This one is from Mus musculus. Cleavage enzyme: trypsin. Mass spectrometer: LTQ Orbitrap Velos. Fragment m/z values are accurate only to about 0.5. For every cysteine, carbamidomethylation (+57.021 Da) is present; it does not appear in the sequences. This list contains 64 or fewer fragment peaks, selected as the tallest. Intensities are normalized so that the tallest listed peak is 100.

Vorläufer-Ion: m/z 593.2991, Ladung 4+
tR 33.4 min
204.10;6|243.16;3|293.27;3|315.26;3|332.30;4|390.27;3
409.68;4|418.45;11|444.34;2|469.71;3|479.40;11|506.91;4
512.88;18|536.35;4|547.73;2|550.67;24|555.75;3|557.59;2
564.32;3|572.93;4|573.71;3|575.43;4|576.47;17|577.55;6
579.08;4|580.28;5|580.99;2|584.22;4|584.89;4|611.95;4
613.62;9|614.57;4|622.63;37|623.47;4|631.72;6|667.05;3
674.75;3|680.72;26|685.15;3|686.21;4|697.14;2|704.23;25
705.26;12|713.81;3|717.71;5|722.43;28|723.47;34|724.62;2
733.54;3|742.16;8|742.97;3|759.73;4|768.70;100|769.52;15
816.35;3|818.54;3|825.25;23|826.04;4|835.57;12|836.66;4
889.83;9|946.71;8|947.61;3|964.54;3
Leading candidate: SHGGLGGSYKVTVYELENFQGK
Chance of being right: 99%
Alternatives: none close
Mods: none
Formula: C106H160N28O34
Theoretical neutral mass: 2369.1652 Da
Matched intensity: 71%
Backbone bonds with an ion: 10 of 21
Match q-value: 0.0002
Source protein: Beta-crystallin B3 (Crybb3, Q9JJU9)
Species: Mus musculus
Residues the ladder does not order: S1-Y9, K10-T12, G21-K22
Peak labels: 768.70 -> b15++, 622.63 -> b13++, 723.47 -> b20+++, 722.43 -> y6, 680.72 -> b19+++, 704.23 -> b14++, 550.67 -> b16+++, 825.25 -> b16++, 512.88 -> b15+++, 576.47 -> y5-NH3, 835.57 -> y7, 418.45 -> y7++, 479.40 -> y4, 613.62 -> b13-H2O++, 889.83 -> b17++, 204.10 -> y2, 577.55 -> y5-NH3 isotope, 572.93 -> b12++, 332.30 -> y3, 836.66 -> y7 isotope, 816.35 -> b9, 964.54 -> y8